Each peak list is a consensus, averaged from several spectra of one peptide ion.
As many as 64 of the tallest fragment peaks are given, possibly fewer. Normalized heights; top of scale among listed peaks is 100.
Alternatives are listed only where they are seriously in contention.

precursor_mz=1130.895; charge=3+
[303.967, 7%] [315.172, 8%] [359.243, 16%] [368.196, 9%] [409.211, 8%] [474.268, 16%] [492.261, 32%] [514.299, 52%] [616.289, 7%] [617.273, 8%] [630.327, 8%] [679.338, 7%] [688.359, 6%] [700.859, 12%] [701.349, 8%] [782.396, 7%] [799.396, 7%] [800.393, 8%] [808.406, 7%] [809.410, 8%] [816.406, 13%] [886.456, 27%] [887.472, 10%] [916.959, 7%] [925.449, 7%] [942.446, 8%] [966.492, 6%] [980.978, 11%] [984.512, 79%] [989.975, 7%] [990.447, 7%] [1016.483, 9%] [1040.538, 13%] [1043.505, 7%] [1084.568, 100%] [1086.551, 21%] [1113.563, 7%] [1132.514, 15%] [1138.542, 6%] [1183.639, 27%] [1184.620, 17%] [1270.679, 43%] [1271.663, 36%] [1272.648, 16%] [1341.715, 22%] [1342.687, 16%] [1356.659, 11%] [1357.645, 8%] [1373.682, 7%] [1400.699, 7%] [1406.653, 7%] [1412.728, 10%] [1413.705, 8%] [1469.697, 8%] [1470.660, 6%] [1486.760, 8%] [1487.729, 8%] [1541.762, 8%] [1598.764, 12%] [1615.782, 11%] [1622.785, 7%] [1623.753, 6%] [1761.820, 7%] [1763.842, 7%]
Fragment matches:
- 359.24: y3
- 474.27: y4
- 688.36: y6
- 886.46: y8
- 492.26: y9 2+
- 1084.57: y10
- 1183.64: y11
- 1270.68: y12
- 1341.72: y13
- 1412.73: y14
- 1541.76: y15
- 1373.68: b12
- 1486.76: b13
- 1615.78: b14
- 808.41: b14 2+
- 925.45: b16 2+
- 989.98: b17 2+
- 966.49: y9-NH3
- 1357.65: y25-NH3 2+
- 1400.70: y26-H2O 2+
- 1622.79: y30-H2O 2+
- 409.21: b4-NH3
- 1356.66: b12-NH3
- 1469.70: b13-NH3
- 1598.76: b14-NH3
- 799.40: b14-H2O 2+
- 1761.82: b15-NH3
- 916.96: b16-NH3 2+
- 980.98: b17-H2O 2+
- 1016.48: b18-H2O 2+
- 887.47: y8 M+1
- 1271.66: y12 M+1
- 1272.65: y12 M+2
What it could be:
1. QSPLFSDEERLALEYAEAASVTPPTVDDALR (90%)
Modified residues: none
Matched intensity: 57%
Bonds covered: 14 of 30
Protein match: Uncharacterized protein YnjA (ynjA, P76222)
Location: 105-135
Taxon: Escherichia coli
Stretches of unproven order: Q1-A12, Y15-A16, P24-T25, V26-D27, A29-R31

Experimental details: Organism of origin: Escherichia coli. Peptide fragmentation: HCD.